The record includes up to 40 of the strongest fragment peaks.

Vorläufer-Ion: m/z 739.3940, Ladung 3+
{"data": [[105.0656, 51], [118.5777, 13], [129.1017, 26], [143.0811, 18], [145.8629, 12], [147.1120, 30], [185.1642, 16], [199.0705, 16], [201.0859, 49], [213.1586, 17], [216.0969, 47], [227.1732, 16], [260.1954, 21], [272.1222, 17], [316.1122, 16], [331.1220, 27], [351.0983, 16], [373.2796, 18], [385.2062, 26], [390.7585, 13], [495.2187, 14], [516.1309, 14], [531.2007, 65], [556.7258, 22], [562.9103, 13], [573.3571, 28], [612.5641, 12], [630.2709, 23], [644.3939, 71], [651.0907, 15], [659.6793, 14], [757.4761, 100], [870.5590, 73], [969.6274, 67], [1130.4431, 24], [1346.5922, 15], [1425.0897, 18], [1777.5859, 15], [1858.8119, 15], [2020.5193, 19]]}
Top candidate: SQDAEVGDGTTSVVILAAELLK (confident)
Formula: C95H162N24O36
Calculated mass: 2215.1584 Da
Intensity explained: 75%
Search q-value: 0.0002
Neutral mass: 2215.160 Da
Peaks accounted for: y(1)-H2O = 129.1017, int AA = 143.0811, y(1) = 147.1120, int VI-CO = 185.1642, b(2)-NH3 = 199.0705, int AE = 201.0859, int VI = 213.1586, b(2) = 216.0969, int IL = 227.1732, y(2) = 260.1954, int VGD = 272.1222, int DAE = 316.1122, b(3) = 331.1220, y(3) = 373.2796, int LAAE = 385.2062, b(5) = 531.2007, y(5) = 573.3571, b(6) = 630.2709, y(6) = 644.3939, y(7) = 757.4761, y(8) = 870.5590, y(9) = 969.6274, b(12)-H2O = 1130.4431, b(14) = 1346.5922

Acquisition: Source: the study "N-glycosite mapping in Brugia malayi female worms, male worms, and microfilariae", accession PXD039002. Biological source: Brugia malayi. enzyme=trypsin. Setup: Q Exactive, HCD.